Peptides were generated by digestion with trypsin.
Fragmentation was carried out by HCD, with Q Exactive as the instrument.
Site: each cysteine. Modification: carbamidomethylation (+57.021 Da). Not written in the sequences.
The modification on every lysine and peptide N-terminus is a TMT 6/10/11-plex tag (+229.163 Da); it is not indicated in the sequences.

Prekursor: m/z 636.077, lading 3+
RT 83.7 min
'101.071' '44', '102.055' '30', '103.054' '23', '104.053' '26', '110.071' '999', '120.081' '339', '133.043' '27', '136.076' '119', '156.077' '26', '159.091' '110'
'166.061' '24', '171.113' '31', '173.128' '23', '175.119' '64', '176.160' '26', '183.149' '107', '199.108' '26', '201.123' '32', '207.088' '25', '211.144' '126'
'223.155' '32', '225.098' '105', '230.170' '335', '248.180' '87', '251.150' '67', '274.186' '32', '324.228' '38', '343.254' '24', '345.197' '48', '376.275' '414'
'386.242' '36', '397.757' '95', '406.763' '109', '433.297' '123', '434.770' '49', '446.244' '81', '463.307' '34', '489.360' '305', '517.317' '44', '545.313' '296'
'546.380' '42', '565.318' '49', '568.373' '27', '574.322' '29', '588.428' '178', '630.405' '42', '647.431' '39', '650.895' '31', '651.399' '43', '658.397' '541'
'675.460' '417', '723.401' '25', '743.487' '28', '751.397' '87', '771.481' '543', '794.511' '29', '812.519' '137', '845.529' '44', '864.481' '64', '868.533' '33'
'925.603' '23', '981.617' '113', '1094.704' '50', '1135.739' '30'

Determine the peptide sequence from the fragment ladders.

The 3+ precursor at m/z 636.077 corresponds to a neutral mass of 1905.209 Da.

Reading the y ions from the C-terminus, with water plus a proton (19.018) as the start:
y1 376.275: +357.257 = K(+229.16)
y2 489.360: +113.085 = L/I
y3 588.428: +99.068 = V
y4 675.460: +87.032 = S
y5 812.519: +137.059 = H
y6 925.603: +113.084 = L/I
y8 1135.739: +210.136 = a gap that may be L/I + P (this step gives no order)
How far from the last y ion to MH+? 770.48 = residues left unassigned

b fragments, read from the N-terminus, starting with one proton (1.007):
b1 345.197: +344.190 = D with the terminal +229.16
b2 446.244: +101.047 = T
b3 545.313: +99.069 = V
b4 658.397: +113.084 = L/I
b5 771.481: +113.084 = L/I
b6 868.533: +97.052 = P
b7 981.617: +113.084 = L/I
b8 1094.704: +113.087 = L/I

Result: DTVIIPLLHSVLK, 1905.207 Da (calculated). The steps do not tell L from I, so the letters chosen there are not shown by the ladders.

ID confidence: very strong, 99%
Ions assigned: {"110.071": "imm. H", "173.128": "int TV-CO", "183.149": "int IP-CO", "201.123": "int TV", "207.088": "int HS-H2O", "211.144": "int IP", "223.155": "int LH-CO", "225.098": "int HS", "230.170": "tag ion", "251.150": "int LH", "324.228": "int IIP", "345.197": "b1", "376.275": "y1", "397.757": "y5-H2O^2", "406.763": "y5^2", "446.244": "b2", "463.307": "y6^2", "489.360": "y2", "517.317": "a3", "545.313": "b3", "568.373": "y8^2", "588.428": "y3", "630.405": "precursor-NH3^3", "650.895": "b10-H2O^2", "651.399": "b10-H2O^2+i", "658.397": "b4", "675.460": "y4", "743.487": "a5", "771.481": "b5", "794.511": "y5-H2O", "812.519": "y5", "868.533": "b6", "925.603": "y6", "981.617": "b7", "1094.704": "b8", "1135.739": "y8"}
Probable second peptide in the scan: TFSWIVTPTTLGK (3+, m/z 637.04): y2 433.297, y3 546.380, b3 565.318, y4 647.431, b4 751.397, y6 845.529, b5 864.481